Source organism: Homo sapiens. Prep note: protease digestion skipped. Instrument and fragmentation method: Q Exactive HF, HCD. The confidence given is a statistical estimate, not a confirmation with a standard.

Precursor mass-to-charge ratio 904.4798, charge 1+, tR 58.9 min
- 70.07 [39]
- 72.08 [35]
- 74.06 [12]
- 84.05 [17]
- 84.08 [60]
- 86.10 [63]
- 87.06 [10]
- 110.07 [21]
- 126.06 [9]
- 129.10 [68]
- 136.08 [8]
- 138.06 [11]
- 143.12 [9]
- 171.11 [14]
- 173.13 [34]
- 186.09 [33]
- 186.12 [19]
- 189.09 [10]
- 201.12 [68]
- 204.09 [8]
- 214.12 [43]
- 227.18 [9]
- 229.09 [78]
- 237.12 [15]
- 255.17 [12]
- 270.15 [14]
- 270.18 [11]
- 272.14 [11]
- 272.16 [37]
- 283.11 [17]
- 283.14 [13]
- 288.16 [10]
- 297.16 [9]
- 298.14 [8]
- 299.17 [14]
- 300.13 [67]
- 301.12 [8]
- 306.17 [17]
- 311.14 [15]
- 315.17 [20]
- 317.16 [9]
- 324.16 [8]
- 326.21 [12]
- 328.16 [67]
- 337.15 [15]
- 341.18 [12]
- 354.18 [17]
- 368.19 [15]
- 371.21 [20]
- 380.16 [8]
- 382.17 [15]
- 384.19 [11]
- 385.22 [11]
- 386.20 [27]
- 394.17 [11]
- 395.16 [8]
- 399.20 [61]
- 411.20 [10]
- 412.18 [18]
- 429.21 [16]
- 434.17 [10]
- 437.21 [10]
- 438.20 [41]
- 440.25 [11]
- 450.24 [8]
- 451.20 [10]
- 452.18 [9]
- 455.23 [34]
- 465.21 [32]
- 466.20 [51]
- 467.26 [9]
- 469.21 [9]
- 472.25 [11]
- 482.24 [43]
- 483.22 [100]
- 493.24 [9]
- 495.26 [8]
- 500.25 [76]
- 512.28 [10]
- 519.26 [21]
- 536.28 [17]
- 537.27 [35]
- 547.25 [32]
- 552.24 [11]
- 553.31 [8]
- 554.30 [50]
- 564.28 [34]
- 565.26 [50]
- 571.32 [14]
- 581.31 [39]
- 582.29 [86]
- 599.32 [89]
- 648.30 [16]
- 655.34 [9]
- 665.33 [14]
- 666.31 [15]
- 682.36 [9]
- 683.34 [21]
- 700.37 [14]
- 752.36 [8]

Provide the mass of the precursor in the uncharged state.
In daltons, 903.473, from (m/z − 1.00728) × 1.

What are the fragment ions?
m/z 483.22: b5-NH3
m/z 599.32: b6
m/z 582.29: b6-NH3
m/z 500.25: b5
m/z 201.12: b2
m/z 300.13: int(ANN)
m/z 328.16: int(NNV)
m/z 86.10: Imm-L/I
m/z 399.20: int(ANNV)
m/z 482.24: b5-H2O
m/z 581.31: b6-H2O
m/z 272.16: b3
m/z 72.08: Imm-V
m/z 173.13: a2
m/z 386.20: b4
m/z 683.34: b7-NH3
m/z 315.17: int(NVT)
m/z 306.17: y3
m/z 429.21: int(NNVT)
m/z 368.19: b4-H2O
m/z 571.32: a6
m/z 700.37: b7
m/z 299.17: int(LAN)
m/z 74.06: Imm-T
m/z 472.25: a5
m/z 288.16: y3-H2O
m/z 87.06: Imm-N
m/z 297.16: int(NVT-H2O)
m/z 682.36: b7-H2O

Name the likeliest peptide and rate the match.
SLANNVTSV
Reliability: 99%

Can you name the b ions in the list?
b2, b3, b4, b5, b6 and b7.

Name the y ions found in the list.
y3.

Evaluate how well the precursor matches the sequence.
By calculation the m/z is 904.4734, which means an error of +7.0 ppm.

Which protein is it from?
Discoidin, CUB and LCCL domain-containing protein 2 (DCBLD2, Q96PD2), residues 268 to 276.